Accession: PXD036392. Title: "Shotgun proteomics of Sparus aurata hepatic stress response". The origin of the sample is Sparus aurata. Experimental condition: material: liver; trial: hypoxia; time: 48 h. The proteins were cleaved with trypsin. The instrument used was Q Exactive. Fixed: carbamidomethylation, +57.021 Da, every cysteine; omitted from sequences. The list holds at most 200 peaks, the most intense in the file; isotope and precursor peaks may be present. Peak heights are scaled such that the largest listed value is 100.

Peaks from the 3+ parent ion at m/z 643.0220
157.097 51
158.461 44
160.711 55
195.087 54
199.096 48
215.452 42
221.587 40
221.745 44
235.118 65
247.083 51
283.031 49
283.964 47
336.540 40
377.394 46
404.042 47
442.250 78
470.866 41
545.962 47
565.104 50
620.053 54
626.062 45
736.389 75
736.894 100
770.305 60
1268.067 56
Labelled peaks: 157.10 [b2], 736.39 [y13^2], 736.89 [y13^2 13C]
Possible peptides:
- GVISVPHGIQQTLQQHGK (60%)
Measured neutral mass: 1926.044 Da